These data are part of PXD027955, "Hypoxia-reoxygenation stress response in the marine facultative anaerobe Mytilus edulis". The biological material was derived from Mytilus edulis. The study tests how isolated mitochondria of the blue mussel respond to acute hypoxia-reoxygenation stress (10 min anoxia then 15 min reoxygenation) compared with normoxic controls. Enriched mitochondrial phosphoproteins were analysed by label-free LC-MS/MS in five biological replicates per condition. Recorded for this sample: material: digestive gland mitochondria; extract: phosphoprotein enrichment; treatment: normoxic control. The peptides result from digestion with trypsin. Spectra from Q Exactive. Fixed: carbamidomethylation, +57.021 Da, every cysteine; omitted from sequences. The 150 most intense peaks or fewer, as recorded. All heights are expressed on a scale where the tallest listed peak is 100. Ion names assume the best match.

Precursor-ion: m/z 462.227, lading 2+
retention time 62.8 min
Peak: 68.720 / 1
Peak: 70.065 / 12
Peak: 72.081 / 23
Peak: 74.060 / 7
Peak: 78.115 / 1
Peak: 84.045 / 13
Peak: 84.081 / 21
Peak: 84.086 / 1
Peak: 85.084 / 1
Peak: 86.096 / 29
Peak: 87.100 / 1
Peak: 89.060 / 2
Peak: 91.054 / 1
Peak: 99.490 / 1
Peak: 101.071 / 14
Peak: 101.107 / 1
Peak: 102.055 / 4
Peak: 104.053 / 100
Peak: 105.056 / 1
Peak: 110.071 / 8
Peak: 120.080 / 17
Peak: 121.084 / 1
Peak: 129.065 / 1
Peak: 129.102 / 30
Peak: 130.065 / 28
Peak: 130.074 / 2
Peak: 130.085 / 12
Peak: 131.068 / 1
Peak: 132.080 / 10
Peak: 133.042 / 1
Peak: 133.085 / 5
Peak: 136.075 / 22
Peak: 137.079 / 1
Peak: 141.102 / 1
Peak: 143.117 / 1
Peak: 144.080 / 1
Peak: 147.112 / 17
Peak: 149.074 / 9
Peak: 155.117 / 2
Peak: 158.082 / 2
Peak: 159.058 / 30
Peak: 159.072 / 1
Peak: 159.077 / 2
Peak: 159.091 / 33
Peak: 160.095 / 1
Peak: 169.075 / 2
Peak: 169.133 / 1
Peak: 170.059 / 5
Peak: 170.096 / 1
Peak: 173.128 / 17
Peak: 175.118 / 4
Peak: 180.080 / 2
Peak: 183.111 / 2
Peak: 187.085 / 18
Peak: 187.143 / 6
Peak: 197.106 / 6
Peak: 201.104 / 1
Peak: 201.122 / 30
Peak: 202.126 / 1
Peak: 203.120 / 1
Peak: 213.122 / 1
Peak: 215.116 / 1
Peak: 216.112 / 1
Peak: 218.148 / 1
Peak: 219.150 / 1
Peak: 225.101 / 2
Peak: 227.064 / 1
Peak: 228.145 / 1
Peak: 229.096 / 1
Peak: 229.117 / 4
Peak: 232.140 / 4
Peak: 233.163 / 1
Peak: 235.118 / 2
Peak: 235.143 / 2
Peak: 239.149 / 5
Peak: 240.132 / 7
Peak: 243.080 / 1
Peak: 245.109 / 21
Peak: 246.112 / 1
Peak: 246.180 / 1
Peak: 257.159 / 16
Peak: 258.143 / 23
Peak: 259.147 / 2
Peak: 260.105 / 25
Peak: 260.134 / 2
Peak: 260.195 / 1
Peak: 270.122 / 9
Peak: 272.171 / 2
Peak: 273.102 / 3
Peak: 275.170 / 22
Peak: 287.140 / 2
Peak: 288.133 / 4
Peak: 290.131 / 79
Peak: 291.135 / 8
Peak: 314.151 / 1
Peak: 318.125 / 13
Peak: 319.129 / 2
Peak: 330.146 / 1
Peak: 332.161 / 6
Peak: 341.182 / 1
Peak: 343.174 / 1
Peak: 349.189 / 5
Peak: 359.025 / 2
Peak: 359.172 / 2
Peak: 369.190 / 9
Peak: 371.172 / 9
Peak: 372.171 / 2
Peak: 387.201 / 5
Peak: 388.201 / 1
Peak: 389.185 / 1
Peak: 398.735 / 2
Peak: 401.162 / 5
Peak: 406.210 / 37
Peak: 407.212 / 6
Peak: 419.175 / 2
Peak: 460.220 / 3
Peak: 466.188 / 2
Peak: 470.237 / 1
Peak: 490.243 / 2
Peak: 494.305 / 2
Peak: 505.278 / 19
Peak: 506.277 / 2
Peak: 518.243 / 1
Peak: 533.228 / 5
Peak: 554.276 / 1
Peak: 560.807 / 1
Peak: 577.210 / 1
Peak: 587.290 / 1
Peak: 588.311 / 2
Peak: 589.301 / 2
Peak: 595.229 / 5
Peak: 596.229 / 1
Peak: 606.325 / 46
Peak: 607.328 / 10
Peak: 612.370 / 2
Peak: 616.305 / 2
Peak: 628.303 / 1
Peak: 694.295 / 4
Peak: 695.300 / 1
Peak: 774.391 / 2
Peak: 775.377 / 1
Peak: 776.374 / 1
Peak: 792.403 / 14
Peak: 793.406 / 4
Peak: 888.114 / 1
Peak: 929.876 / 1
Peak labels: 147.112 y1 +K, 275.170 y2 +Q, 406.210 y3 +M, 505.278 y4 +V, 606.325 y5 +T, 792.403 y6 +W, 318.125 b2 +MW, 419.175 b3 +T, 518.243 b4 +V, 129.102 y1-H2O, 130.085 y1-NH3, 257.159 y2-H2O, 258.143 y2-NH3, 388.201 y3-H2O, 389.185 y3-NH3, 588.311 y5-H2O, 589.301 y5-NH3, 774.391 y6-H2O, 775.377 y6-NH3, 401.162 b3-H2O, 290.131 a2, 490.243 a4, 173.128 internal-TV-CO, 183.111 internal-TV-H2O, 201.122 internal-TV, 260.105 internal-MQ, 270.122 internal-WT-H2O, 288.133 internal-WT, 314.151 internal-TVM-H2O, 332.161 internal-TVM, 359.172 internal-VMQ, 369.190 internal-WTV-H2O, 387.201 internal-WTV, 460.220 internal-TVMQ, 72.081 immonium V, 74.060 immonium T, 84.045 immonium Q-NH3, 84.081 immonium K-NH3, 101.071 immonium Q, 101.107 immonium K, 104.053 immonium M, 159.091 immonium W, 85.084 immonium K-NH3 isotope, 105.056 immonium M isotope, 160.095 immonium W isotope, 202.126 internal-TV isotope, 259.147 y2-NH3 isotope, 291.135 a2 isotope, 319.129 b2 isotope, 407.212 y3 isotope, 506.277 y4 isotope, 607.328 y5 isotope, 776.374 y6-NH3 isotope, 793.406 y6 isotope
Proposed peptide: MWTVMQK
Assignment confidence: 0.99
Lower-ranked matches: none found
Mods: none; Molecular formula: C41H66N10O10S2; Calculated monoisotopic mass: 922.4405 Da; Backbone bonds with an ion: 6 of 6; Order not shown by the fragments: none